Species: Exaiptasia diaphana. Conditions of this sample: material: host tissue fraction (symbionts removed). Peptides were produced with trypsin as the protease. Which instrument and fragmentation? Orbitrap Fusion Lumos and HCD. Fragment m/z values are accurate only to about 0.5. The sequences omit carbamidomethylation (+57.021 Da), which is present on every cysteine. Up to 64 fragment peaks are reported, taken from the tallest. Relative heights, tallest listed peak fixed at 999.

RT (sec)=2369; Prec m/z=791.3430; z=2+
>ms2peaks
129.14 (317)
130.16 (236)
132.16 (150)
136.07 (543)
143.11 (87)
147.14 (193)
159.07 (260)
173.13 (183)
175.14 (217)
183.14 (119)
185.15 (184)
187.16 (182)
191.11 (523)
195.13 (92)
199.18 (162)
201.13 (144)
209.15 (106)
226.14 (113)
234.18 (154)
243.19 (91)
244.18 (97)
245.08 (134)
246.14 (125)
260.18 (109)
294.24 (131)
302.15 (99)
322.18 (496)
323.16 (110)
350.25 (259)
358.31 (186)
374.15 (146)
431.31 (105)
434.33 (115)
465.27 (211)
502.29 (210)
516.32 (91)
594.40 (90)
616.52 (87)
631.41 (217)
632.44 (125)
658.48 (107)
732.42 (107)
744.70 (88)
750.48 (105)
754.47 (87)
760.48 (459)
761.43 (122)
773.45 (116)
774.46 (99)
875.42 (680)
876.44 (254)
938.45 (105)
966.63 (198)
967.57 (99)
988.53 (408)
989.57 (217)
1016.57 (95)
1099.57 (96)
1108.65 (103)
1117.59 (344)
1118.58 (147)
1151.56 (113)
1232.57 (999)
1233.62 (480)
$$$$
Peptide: YWDELDEEQQAR
Confidence: almost certain
Modifications: none
Formula: C68H96N18O26
Error: -1.8 ppm
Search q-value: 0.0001
What each peak is: y10 = 1232.57, y7 = 875.42, a2 = 322.18, y10 M+1 = 1233.62, y6 = 760.48, y8 = 988.53, y9 = 1117.59, immonium W = 159.07, b2 = 350.25, y7 M+1 = 876.44, y5 = 631.41, y8 M+1 = 989.57, y1 = 175.14, b3 = 465.27, y4 = 502.29, y9 M+1 = 1118.58, y3 = 374.15, y6 M+1 = 761.43, y9-H2O = 1099.57, b4 = 594.40